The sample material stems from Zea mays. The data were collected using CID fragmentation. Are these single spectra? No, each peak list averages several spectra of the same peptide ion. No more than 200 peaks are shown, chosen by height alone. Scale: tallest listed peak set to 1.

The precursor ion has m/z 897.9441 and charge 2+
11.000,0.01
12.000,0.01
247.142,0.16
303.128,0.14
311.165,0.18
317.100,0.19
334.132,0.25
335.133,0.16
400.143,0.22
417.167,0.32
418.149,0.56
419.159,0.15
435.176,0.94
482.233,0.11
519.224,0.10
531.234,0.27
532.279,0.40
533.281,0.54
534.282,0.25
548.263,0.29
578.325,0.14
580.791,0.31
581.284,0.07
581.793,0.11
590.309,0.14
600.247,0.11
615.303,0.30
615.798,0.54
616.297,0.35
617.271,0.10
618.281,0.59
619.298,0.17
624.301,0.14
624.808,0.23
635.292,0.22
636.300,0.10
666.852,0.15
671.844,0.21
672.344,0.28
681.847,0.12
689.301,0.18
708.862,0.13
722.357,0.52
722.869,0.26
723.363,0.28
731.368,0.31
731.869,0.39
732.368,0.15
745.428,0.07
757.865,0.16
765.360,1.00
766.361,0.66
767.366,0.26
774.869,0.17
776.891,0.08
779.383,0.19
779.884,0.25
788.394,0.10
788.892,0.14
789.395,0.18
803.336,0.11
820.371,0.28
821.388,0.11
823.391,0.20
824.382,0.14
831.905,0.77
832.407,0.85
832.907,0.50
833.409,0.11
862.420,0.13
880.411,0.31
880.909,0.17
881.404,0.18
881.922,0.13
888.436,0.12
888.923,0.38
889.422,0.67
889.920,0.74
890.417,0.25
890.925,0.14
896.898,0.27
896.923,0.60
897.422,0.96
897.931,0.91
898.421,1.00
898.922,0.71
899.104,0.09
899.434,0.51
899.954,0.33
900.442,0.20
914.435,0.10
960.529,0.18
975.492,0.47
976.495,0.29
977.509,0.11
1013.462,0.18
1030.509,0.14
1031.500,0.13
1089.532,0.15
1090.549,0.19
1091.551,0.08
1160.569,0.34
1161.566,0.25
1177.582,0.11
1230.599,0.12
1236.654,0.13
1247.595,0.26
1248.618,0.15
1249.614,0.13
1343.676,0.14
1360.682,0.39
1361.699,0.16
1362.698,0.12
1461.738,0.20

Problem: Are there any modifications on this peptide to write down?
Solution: No, there is none to report.

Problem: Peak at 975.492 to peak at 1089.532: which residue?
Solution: The observed gap, 114.040, agrees with the residue mass of asparagine (N), 114.043.

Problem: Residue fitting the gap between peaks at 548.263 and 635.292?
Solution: A gap of 87.029 fits serine (S), residue mass 87.032.

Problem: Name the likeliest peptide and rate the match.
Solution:
#1 FVYAHFPINASITNSN (99%)

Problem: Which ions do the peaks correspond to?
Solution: 247.142 [b2] | 303.128 [int. TNS] | 317.100 [y3-NH3] | 334.132 [y3] | 417.167 [y4-H2O] | 418.149 [y4-NH3] | 419.159 [y4-NH3 M+1] | 435.176 [y4] | 519.224 [int. YAHF] | 531.234 [y5-NH3] | 548.263 [y5] | 580.791 [b10^2] | 581.284 [b10^2 M+1] | 590.309 [a5] | 615.303 [b11-H2O^2] | 615.798 [b11-NH3^2] | 616.297 [b11-NH3^2 M+1] | 617.271 [y6-H2O] | 618.281 [b5] | 624.301 [b11^2] | 635.292 [y6] | 636.300 [y6 M+1] | 671.844 [b12-H2O^2] | 672.344 [b12-NH3^2] | 689.301 [y7-NH3] | 722.357 [b13-H2O^2] | 722.869 [b13-NH3^2] | 723.363 [b13-NH3^2 M+1] | 731.368 [b13^2] | 731.869 [b13^2 M+1] | 732.368 [b13^2 M+2] | 765.360 [b6] | 766.361 [b6 M+1] | 767.366 [b6 M+2] | 774.869 [y14^2] | 779.383 [b14-H2O^2] | 779.884 [b14-NH3^2] | 788.394 [b14^2] | 788.892 [b14^2 M+1] | 789.395 [b14^2 M+2] | 803.336 [y8-NH3] | 820.371 [y8] | 821.388 [y8 M+1] | 823.391 [b15-NH3^2] | 824.382 [y15^2] | 831.905 [b15^2] | 832.407 [b15^2 M+1] | 832.907 [b15^2 M+2] | 833.409 [b15^2 M+3] | 862.420 [b7] | 888.923 [precursor-H2O^2] | 889.422 [precursor-NH3^2] | 889.920 [precursor-NH3^2 M+1] | 890.417 [precursor-NH3^2 M+2] | 890.925 [precursor-NH3^2 M+3] | 897.931 [precursor^2] | 898.421 [precursor^2 M+1] | 898.922 [precursor^2 M+2] | 899.434 [precursor^2 M+3] | 975.492 [b8] | 976.495 [b8 M+1] | 977.509 [b8 M+2] | 1013.462 [y10-NH3] | 1030.509 [y10] | 1031.500 [y10 M+1] | 1089.532 [b9] | 1090.549 [b9 M+1] | 1091.551 [b9 M+2] | 1160.569 [b10] | 1161.566 [b10 M+1] | 1177.582 [y11] | 1230.599 [b11-NH3] | 1247.595 [b11] | 1248.618 [b11 M+1] | 1249.614 [b11 M+2] | 1343.676 [b12-NH3] | 1360.682 [b12] | 1361.699 [b12 M+1] | 1362.698 [b12 M+2] | 1461.738 [b13]

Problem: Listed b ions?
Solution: b2, b5, b6, b7, b8, b9, b10, b11, b12, b13, b14 and b15.

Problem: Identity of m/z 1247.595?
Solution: The signal at m/z 1247.595 is annotated b11: the first 11 residues (FVYAHFPINAS), charge 1+.